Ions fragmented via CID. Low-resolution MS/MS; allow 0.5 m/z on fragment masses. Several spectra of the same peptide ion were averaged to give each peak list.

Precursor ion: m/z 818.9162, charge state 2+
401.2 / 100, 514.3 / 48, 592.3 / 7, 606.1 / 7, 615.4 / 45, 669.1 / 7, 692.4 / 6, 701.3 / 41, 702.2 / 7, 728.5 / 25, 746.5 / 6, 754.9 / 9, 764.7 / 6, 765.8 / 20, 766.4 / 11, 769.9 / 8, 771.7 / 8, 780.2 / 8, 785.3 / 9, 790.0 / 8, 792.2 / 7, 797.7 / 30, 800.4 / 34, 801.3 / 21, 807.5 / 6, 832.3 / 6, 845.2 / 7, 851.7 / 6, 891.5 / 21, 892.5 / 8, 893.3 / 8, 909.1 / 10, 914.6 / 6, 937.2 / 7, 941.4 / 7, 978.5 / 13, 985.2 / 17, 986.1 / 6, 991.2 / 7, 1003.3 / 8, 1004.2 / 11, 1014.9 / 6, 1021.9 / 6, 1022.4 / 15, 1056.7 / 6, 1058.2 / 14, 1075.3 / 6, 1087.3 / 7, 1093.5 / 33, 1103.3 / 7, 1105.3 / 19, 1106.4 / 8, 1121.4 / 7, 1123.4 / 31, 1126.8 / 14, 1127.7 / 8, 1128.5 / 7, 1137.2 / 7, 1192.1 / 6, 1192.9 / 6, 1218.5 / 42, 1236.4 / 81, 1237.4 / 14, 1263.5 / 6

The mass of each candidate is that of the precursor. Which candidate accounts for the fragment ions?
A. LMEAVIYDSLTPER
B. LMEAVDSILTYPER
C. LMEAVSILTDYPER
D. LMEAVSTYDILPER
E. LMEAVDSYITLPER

(E)
b and y ions matched: 8 for A, 8 for B, 7 for C, 7 for D and 14 for E.

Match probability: 99%
Ion assignments:
401.2	y3
514.3	y4
615.4	y5
728.5	y6
746.5	b7
891.5	y7
892.5	y7 isotope
978.5	y8
1022.4	b9
1093.5	y9
1123.4	b10
1218.5	b11-H2O
1236.4	b11
1237.4	b11 isotope
1263.5	y11